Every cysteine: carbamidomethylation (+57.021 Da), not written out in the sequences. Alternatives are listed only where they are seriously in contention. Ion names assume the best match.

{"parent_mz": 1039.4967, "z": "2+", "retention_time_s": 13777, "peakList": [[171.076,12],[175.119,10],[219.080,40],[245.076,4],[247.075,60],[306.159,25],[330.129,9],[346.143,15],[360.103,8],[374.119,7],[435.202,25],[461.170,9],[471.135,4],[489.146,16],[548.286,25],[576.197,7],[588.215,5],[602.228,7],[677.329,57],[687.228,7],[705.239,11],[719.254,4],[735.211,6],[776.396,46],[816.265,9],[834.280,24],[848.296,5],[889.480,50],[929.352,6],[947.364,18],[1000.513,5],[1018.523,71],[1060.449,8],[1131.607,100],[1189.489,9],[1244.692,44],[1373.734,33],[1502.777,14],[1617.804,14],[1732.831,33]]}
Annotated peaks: [(175.119, "y1 +R"), (306.159, "y2 +M"), (435.202, "y3 +E"), (548.286, "y4 +L"), (677.329, "y5 +E"), (776.396, "y6 +V"), (889.480, "y7 +L"), (1018.523, "y8 +E"), (1131.607, "y9 +L"), (1244.692, "y10 +I"), (1373.734, "y11 +E"), (1502.777, "y12 +E"), (1617.804, "y13 +D"), (1732.831, "y14 +D"), (247.075, "b2 +DM"), (346.143, "b3 +V"), (461.170, "b4 +D"), (576.197, "b5 +D"), (705.239, "b6 +E"), (834.280, "b7 +E"), (947.364, "b8 +I"), (1060.449, "b9 +L"), (1189.489, "b10 +E"), (1000.513, "y8-H2O"), (687.228, "b6-H2O"), (816.265, "b7-H2O"), (929.352, "b8-H2O"), (219.080, "a2"), (245.076, "int. DE"), (330.129, "int. VDD"), (360.103, "int. DDE"), (374.119, "int. DEE"), (489.146, "int. DDEE")]
Potential peptides:
- DMVDDEEILELVELEMR (high)
Modified residues: none; Molecular formula: C87H144N20O34S2; Calculated mass: 2076.9595 Da; Mass error: +9.3 ppm; Explained intensity: 95%; Cleavages seen: 15 of 16; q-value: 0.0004; Observed mass: 2076.979 Da

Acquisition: Conditions of this sample: organism: Synechococcus; treatment: cyanophage infection. The enzyme used for digestion was trypsin. Data were collected with HCD fragmentation on Q Exactive.